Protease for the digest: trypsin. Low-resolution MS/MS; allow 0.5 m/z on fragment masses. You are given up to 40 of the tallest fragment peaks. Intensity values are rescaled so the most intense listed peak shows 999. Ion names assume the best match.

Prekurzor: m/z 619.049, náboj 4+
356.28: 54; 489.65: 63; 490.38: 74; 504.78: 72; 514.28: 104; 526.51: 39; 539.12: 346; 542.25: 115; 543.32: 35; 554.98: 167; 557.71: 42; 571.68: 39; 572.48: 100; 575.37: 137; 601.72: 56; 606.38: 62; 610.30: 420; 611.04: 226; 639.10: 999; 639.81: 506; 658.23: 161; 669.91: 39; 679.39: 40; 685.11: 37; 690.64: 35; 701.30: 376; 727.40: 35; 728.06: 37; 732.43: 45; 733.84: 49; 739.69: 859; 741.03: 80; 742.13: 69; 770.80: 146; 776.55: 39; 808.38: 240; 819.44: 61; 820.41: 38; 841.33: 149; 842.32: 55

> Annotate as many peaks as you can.
732.43: y6; 658.23: y11++; 808.38: y13++ +HY; 539.12: y13+++; 610.30: y15+++ +NV; 639.10: y16+++ +S; 701.30: y17+++ +W; 514.28: y4-H2O; 542.25: b4-NH3; 841.33: b7-H2O; 739.69: y12++ or y18+++; 543.32: b4-NH3 iso1

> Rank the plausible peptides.
QEDWSNVHYLTRPDLSQQEK, high

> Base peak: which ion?
The ion observed at m/z 639.10 is y16+++. It represents the last 16 residues (SNVHYLTRPDLSQQEK), charge 3+.